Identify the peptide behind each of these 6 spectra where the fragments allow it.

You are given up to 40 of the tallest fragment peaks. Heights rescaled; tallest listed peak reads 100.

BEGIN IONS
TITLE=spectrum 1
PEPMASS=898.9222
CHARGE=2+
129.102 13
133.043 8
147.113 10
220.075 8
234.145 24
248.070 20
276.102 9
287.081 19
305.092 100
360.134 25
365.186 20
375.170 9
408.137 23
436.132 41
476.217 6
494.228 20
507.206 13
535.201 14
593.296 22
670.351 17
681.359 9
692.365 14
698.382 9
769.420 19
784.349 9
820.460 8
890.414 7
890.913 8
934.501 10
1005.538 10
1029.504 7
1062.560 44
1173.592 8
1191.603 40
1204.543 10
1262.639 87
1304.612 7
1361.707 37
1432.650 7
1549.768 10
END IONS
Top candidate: C[Carbamidomethyl]SGMVAEGANKVVEMSK
Match confidence: almost certain, 99%
Alternatives: none
Modified residues: carbamidomethylation on C1 | Backbone bonds with an ion: 15 of 16
Marked peaks: 147.113 -> y1, 234.145 -> y2, 365.186 -> y3, 494.228 -> y4, 593.296 -> y5, 692.365 -> y6, 820.460 -> y7, 934.501 -> y8, 1005.538 -> y9, 1062.560 -> y10, 1191.603 -> y11, 1262.639 -> y12, 1361.707 -> y13, 681.359 -> y13^2, 1549.768 -> y15, 248.070 -> b2, 305.092 -> b3, 436.132 -> b4, 535.201 -> b5, 1204.543 -> b12, 1432.650 -> b14, 129.102 -> y1-18, 476.217 -> y4-18, 1173.592 -> y11-18, 287.081 -> b3-18, 133.043 -> a1, 220.075 -> a2, 408.137 -> a4, 507.206 -> a5, 890.414 -> p-17^2, 276.102 -> internal SGM, 375.170 -> internal SGMV, 890.913 -> p-17^2 13C

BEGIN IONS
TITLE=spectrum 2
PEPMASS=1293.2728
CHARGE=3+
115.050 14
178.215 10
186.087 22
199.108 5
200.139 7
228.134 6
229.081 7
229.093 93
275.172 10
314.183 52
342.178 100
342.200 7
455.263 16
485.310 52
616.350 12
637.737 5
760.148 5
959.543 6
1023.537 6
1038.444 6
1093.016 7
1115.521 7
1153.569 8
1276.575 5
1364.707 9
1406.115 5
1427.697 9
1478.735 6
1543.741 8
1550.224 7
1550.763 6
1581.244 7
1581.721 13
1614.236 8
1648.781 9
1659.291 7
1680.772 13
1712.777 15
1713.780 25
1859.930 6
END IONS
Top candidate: unidentified

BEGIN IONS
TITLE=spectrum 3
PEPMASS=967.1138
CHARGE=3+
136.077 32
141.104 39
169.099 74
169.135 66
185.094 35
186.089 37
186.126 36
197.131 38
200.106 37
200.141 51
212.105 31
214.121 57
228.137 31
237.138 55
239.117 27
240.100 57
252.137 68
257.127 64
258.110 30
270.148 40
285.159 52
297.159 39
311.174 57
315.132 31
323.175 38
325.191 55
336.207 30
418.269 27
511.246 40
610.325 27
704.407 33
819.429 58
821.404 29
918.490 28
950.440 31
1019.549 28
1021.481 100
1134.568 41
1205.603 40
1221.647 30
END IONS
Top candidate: not identified

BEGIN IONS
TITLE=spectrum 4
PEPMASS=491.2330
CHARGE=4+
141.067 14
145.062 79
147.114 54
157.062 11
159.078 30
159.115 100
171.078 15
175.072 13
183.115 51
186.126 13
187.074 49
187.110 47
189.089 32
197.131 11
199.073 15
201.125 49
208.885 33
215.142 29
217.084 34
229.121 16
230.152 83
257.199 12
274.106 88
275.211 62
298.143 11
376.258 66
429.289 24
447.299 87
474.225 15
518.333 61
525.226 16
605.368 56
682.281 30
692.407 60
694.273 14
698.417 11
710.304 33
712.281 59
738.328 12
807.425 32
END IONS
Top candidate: unknown

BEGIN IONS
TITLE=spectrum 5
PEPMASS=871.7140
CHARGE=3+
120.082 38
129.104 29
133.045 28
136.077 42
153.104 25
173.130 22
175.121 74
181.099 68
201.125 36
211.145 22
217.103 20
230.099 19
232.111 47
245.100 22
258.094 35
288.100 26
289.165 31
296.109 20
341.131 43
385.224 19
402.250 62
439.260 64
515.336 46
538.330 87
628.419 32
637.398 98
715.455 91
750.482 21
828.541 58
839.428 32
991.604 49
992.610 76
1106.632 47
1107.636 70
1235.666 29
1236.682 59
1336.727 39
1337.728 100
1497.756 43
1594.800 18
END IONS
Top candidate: KPES[Phospho]ERMPC[Carbamidomethyl]T[Phospho]EDYLSLILNR with an M+2 precursor
Match confidence: almost certain, 99%
Alternatives: none
Modified residues: phosphorylation on S4, carbamidomethylation on C9 and phosphorylation on T10 | Backbone bonds with an ion: 10 of 19
Marked peaks: 175.121 -> y1, 289.165 -> y2, 402.250 -> y3, 515.336 -> y4, 628.419 -> y5, 715.455 -> y6, 828.541 -> y7, 991.604 -> y8, 1106.632 -> y9, 1235.666 -> y10, 385.224 -> y3-17, 133.045 -> immonium C(cam), 136.077 -> immonium Y, 992.610 -> y8 13C, 1107.636 -> y9 13C, 1236.682 -> y10 13C

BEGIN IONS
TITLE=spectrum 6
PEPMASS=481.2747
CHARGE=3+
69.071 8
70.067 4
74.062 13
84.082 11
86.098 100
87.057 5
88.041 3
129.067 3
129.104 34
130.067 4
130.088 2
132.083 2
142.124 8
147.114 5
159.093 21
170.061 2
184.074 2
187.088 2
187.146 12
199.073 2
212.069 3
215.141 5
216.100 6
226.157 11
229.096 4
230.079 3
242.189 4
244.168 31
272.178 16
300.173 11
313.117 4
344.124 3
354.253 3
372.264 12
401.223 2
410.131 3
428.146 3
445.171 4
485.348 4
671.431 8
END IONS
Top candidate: unknown

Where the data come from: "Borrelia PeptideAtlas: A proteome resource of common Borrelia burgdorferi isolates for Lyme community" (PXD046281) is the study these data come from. Sample: Borreliella burgdorferi.